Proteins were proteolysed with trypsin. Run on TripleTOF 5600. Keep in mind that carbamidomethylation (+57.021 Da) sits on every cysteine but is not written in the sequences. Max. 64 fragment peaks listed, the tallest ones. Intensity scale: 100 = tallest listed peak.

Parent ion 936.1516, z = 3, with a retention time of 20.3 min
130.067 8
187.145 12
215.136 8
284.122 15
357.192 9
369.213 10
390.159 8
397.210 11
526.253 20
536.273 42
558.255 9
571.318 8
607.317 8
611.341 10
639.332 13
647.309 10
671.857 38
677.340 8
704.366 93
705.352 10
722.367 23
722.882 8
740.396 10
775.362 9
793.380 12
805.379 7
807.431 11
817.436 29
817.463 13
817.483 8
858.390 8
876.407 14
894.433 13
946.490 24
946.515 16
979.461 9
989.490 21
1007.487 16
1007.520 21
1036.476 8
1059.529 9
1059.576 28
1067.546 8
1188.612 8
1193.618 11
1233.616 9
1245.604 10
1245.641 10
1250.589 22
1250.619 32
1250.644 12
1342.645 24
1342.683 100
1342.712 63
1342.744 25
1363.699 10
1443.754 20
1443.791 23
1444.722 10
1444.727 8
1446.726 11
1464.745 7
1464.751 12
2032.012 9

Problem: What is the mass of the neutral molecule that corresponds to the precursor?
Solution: The calculation (m/z − 1.00728) × 3 returns 2805.433 Da.

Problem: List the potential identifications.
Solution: TISEYATQIWGITPGEIELPAPYEK
Match confidence: fairly high
Other candidates: none

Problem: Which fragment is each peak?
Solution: y12 1342.683, y6 704.366, y4 536.273, y12++ 671.857, b11 1250.619, y7 817.436, y9 1059.576, y8 946.490, y13++ 722.367, b9 1007.520, b9-H2O 989.490, y13 1443.754, internal PGEIE 526.253, b8-H2O 876.407, b8 894.433, a2 187.145, b13-H2O 1446.726, y15++ 807.431, internal PGEI 397.210, y11 1245.641, b12 1363.699, internal GITP 369.213, b6-H2O 647.309, internal PAPYE 558.255, internal IWG 357.192, b2 215.136, y5 607.317, y10 1188.612, y2-NH3++ 130.067, b13 1464.745

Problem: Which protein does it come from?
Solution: Alpha-1,4 glucan phosphorylase (A0AAF5CYX5), residues 819 to 843; it is shared, with other genes numbering 1.